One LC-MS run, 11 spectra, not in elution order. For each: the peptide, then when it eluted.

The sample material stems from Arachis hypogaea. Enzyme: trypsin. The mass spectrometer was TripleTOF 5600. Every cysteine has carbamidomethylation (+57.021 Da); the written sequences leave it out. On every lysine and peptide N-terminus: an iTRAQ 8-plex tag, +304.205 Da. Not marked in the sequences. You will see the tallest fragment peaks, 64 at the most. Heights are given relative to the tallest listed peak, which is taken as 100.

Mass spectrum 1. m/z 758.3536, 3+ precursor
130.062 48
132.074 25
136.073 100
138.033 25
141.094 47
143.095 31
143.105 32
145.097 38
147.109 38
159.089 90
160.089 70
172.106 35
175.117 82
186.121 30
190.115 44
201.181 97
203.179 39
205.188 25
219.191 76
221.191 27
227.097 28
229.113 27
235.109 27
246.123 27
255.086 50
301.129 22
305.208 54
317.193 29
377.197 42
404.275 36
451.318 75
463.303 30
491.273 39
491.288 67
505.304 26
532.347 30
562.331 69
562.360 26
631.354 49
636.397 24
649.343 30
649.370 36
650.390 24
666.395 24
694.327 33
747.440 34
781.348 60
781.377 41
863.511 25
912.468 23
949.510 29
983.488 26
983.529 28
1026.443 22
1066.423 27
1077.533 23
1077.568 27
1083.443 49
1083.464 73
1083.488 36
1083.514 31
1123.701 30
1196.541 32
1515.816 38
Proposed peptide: WASWNQLGNMSSTEAMR - 0.99
Explained peaks: [(175.117, "y1"), (377.197, "y3"), (694.327, "y6"), (781.348, "y7"), (1026.443, "y9"), (1083.464, "y10"), (1196.541, "y11"), (491.288, "b1"), (562.331, "b2"), (649.370, "b3"), (1077.533, "b6"), (1066.423, "y10-NH3"), (631.354, "b3-H2O"), (463.303, "a1"), (159.089, "imm(W)")]
RT: 37.0 min

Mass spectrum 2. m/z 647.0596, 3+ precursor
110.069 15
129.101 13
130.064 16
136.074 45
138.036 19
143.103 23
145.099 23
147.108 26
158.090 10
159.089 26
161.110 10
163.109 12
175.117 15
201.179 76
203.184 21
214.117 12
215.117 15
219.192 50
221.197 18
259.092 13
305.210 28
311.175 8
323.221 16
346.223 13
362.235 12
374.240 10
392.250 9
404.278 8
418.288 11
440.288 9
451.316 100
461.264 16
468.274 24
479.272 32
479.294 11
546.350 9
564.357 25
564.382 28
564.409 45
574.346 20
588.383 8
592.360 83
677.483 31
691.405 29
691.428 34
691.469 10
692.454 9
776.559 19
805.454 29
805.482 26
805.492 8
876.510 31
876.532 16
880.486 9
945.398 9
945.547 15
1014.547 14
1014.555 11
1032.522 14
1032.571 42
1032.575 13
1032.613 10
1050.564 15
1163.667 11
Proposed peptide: SSIVNASSLVLLK - 0.99
Explained peaks: [(451.316, "y1"), (564.409, "y2"), (677.483, "y3"), (776.559, "y4"), (392.250, "b1"), (479.272, "b2"), (592.360, "b3"), (691.428, "b4"), (805.482, "b5"), (876.510, "b6"), (1050.564, "b8"), (1163.667, "b9"), (461.264, "b2-H2O"), (574.346, "b3-H2O"), (945.547, "b7-H2O"), (1032.571, "b8-H2O"), (564.357, "a3")]
RT: 35.4 min

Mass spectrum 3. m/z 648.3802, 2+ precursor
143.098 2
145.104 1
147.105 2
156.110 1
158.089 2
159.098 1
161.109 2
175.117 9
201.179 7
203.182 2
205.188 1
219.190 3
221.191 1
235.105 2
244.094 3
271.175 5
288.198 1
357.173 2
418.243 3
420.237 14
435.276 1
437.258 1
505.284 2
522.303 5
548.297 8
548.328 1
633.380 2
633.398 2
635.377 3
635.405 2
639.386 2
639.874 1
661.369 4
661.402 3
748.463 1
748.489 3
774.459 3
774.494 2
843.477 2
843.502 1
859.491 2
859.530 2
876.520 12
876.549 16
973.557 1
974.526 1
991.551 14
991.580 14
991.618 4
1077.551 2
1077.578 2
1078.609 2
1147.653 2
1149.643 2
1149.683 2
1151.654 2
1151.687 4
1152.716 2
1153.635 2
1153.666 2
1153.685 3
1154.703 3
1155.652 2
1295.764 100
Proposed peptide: DQILSFLR - 0.95
Explained peaks: [(175.117, "y1"), (288.198, "y2"), (435.276, "y3"), (522.303, "y4"), (635.377, "y5"), (748.463, "y6"), (876.520, "y7"), (420.237, "b1"), (548.297, "b2"), (661.369, "b3"), (774.459, "b4"), (158.089, "y1-NH3"), (271.175, "y2-NH3"), (418.243, "y3-NH3"), (505.284, "y4-NH3"), (859.491, "y7-NH3"), (843.477, "b5-H2O"), (991.551, "b6-NH3"), (633.380, "a3"), (639.386, "parent-H2O²⁺"), (639.874, "parent-NH3²⁺")]
RT: 38.0 min

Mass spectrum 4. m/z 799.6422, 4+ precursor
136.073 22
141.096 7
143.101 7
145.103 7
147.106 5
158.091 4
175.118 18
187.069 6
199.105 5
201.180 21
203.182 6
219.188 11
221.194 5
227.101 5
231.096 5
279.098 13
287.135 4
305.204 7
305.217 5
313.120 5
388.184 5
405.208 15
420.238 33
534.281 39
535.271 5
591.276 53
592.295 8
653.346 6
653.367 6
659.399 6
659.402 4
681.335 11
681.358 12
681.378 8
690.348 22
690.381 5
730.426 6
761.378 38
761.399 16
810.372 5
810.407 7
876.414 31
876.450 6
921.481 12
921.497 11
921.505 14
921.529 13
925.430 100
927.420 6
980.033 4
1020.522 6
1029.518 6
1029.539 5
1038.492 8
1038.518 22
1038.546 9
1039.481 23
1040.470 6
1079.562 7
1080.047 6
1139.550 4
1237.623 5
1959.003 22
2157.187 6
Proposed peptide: DNFEDLPEKFDVVYDAVGETER - 0.99
Explained peaks: [(175.118, "y1"), (405.208, "y3"), (591.276, "y5"), (690.348, "y6"), (761.378, "y7"), (876.414, "y8"), (1039.481, "y9"), (1237.623, "y11"), (1079.562, "y16²⁺"), (420.238, "b1"), (534.281, "b2"), (681.358, "b3"), (810.407, "b4"), (925.430, "b5"), (1038.492, "b6"), (1959.003, "b11"), (1029.539, "b12²⁺"), (158.091, "y1-NH3"), (287.135, "y2-NH3"), (388.184, "y3-NH3"), (1020.522, "b12-H2O²⁺"), (653.346, "a3"), (231.096, "int ET"), (279.098, "int YD"), (659.402, "int PEK"), (921.505, "int PEKFD"), (136.073, "imm(Y)")]
RT: 47.7 min

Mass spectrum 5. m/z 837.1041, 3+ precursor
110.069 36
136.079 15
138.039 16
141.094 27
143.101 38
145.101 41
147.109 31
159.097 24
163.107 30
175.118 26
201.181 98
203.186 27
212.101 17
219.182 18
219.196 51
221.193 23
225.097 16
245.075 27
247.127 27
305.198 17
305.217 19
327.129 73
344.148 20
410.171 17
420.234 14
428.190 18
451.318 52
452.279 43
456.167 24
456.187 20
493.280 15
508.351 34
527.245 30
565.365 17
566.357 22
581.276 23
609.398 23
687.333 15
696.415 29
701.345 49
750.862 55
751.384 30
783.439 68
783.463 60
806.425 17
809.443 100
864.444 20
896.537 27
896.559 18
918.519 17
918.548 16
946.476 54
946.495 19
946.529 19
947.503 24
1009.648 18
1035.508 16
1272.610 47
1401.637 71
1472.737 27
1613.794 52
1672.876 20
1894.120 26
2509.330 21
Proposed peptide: FLEDHPGGDEVLLSSTGK - 0.99
Explained peaks: [(451.318, "y1"), (609.398, "y3"), (305.198, "y3²⁺"), (696.415, "y4"), (783.463, "y5"), (896.537, "y6"), (452.279, "b1"), (565.365, "b2"), (809.443, "b4"), (946.495, "b5"), (1272.610, "b9"), (1401.637, "b10"), (701.345, "b10²⁺"), (750.862, "b11²⁺"), (1613.794, "b12"), (2509.330, "parent"), (212.101, "int PGG"), (327.129, "int PGGD"), (344.148, "int DEV"), (110.069, "imm(H)")]
RT: 27.2 min

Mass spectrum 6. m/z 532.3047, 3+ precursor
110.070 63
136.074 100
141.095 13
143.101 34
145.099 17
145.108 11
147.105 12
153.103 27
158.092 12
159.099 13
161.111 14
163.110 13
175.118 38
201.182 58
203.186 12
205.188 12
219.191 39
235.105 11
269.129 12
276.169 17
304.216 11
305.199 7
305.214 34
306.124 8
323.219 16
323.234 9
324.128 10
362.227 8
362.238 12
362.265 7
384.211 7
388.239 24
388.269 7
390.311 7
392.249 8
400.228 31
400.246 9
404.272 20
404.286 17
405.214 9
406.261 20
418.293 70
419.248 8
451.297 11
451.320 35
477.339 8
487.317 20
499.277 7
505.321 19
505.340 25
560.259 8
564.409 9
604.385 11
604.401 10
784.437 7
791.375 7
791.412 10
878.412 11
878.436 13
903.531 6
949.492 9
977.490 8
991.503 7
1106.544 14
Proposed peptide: TVVISGTLDETR - 0.99
Explained peaks: [(175.118, "y1"), (276.169, "y2"), (405.214, "y3"), (791.375, "y7"), (878.412, "y8"), (991.503, "y9"), (406.261, "b1"), (505.321, "b2"), (604.401, "b3"), (158.092, "y1-NH3"), (487.317, "b2-H2O"), (477.339, "a2"), (305.214, "intact tag")]
RT: 19.3 min

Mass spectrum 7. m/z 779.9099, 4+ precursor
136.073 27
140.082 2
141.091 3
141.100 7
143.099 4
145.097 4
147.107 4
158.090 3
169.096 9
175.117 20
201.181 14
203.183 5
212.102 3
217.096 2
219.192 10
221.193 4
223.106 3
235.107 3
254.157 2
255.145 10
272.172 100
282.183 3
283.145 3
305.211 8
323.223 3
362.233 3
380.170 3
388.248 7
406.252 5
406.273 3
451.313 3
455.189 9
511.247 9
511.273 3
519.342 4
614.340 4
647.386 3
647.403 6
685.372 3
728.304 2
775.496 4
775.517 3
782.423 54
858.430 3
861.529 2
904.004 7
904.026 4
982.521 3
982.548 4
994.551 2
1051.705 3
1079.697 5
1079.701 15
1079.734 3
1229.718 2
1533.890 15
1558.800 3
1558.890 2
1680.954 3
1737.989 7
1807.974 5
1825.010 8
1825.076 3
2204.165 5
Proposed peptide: TLQKPGGAGDFGSYFSLPALNDPR - 0.99
Explained peaks: [(175.117, "y1"), (272.172, "y2"), (685.372, "y6"), (782.423, "y7"), (982.521, "y9"), (519.342, "b2"), (647.403, "b3"), (1079.701, "b4"), (1533.890, "b10"), (1680.954, "b11"), (1737.989, "b12"), (1825.010, "b13"), (994.551, "b14²⁺"), (158.090, "y1-NH3"), (255.145, "y2-NH3"), (1807.974, "b13-NH3"), (904.004, "b13-H2O²⁺"), (2204.165, "b16-H2O"), (1051.705, "a4"), (169.096, "int PA"), (212.102, "int PGG"), (217.096, "int FS-H2O"), (235.107, "int FS"), (282.183, "int LPA"), (455.189, "int PGGAGD"), (136.073, "imm(Y)"), (305.211, "intact tag")]
RT: 37.8 min

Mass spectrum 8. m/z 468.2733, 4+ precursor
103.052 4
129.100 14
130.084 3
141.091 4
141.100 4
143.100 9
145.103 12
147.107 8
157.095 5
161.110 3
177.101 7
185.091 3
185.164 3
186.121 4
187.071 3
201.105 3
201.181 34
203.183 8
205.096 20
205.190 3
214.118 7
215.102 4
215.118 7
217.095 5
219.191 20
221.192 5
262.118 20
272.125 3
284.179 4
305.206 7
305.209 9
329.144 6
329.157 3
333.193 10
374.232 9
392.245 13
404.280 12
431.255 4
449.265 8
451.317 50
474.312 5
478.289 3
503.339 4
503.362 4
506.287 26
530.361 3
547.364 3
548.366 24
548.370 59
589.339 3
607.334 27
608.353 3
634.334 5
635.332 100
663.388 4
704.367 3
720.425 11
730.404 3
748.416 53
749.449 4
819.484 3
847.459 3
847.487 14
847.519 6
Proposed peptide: SGGELVFGGVDPK - 0.99
Explained peaks: [(451.317, "y1"), (548.370, "y2"), (663.388, "y3"), (819.484, "y5"), (392.245, "b1"), (449.265, "b2"), (506.287, "b3"), (635.332, "b4"), (748.416, "b5"), (847.487, "b6"), (530.361, "y2-H2O"), (431.255, "b2-H2O"), (730.404, "b5-H2O"), (478.289, "a3"), (607.334, "a4"), (129.100, "int GV-CO"), (157.095, "int GV"), (177.101, "int FG-CO"), (187.071, "int GE"), (205.096, "int FG"), (214.118, "int GGV"), (215.102, "int VD"), (262.118, "int FGG"), (272.125, "int GVD"), (329.144, "int GGVD")]
RT: 21.3 min

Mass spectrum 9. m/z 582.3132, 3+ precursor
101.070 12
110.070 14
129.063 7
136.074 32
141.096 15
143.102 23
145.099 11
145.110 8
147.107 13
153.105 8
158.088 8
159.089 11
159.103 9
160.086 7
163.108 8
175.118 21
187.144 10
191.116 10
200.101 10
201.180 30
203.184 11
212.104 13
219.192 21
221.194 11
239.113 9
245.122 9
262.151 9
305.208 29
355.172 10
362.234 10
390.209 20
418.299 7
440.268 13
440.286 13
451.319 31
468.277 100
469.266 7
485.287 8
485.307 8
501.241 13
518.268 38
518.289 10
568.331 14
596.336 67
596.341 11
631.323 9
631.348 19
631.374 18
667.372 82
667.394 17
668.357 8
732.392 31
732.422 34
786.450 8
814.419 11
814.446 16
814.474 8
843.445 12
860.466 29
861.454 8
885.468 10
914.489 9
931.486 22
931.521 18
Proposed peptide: YQAFAQTLQQSR - 0.99
Explained peaks: [(175.118, "y1"), (262.151, "y2"), (390.209, "y3"), (518.268, "y4"), (631.348, "y5"), (732.392, "y6"), (860.466, "y7"), (931.486, "y8"), (468.277, "b1"), (596.336, "b2"), (667.372, "b3"), (814.446, "b4"), (885.468, "b5"), (245.122, "y2-NH3"), (501.241, "y4-NH3"), (843.445, "y7-NH3"), (440.286, "a1"), (568.331, "a2"), (786.450, "a4"), (200.101, "int QA"), (101.070, "imm(Q)"), (136.074, "imm(Y)")]
RT: 26.9 min

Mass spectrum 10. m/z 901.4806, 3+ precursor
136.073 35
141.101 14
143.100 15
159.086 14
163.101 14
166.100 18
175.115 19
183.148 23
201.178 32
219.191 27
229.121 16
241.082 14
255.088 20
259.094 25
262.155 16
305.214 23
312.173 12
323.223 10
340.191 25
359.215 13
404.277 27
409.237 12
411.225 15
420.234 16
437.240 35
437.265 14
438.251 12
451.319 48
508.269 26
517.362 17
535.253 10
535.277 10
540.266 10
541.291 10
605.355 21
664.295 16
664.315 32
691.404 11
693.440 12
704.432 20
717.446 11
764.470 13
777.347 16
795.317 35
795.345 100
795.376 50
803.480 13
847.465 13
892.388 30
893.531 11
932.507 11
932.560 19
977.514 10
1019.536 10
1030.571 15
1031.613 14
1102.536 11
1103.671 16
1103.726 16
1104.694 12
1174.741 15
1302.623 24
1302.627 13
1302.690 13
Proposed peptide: DDEMPPIEAIIAPLEAELK - 0.99
Explained peaks: [(451.319, "y1"), (693.440, "y3"), (764.470, "y4"), (893.531, "y5"), (1103.671, "y7"), (420.234, "b1"), (535.277, "b2"), (664.315, "b3"), (795.345, "b4"), (892.388, "b5"), (1102.536, "b7"), (1302.623, "b9"), (777.347, "b4-H2O"), (411.225, "int PIEA"), (437.240, "int PPIE"), (540.266, "int PLEAE"), (305.214, "intact tag")]
RT: 60.3 min

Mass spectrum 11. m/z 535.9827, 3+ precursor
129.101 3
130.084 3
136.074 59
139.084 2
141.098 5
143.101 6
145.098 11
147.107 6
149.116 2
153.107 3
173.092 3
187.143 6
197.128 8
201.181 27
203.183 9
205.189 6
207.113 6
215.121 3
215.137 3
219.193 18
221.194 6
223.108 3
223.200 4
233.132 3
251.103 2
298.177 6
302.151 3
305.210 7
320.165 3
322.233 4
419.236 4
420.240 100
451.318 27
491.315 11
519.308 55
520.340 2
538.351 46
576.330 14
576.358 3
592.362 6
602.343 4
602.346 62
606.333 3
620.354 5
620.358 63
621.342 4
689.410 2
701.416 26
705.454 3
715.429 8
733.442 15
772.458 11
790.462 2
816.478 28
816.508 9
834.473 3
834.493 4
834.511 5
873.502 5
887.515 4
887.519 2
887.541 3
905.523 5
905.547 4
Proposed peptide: DVTITAYSK - 0.99
Explained peaks: [(451.318, "y1"), (538.351, "y2"), (701.416, "y3"), (772.458, "y4"), (873.502, "y5"), (420.240, "b1"), (519.308, "b2"), (620.354, "b3"), (733.442, "b4"), (834.493, "b5"), (905.523, "b6"), (520.340, "y2-H2O"), (602.346, "b3-H2O"), (715.429, "b4-H2O"), (816.478, "b5-H2O"), (887.515, "b6-H2O"), (491.315, "a2"), (592.362, "a3"), (145.098, "int TA-CO"), (173.092, "int TA"), (223.108, "int YS-CO"), (251.103, "int YS"), (136.074, "imm(Y)")]
RT: 13.7 min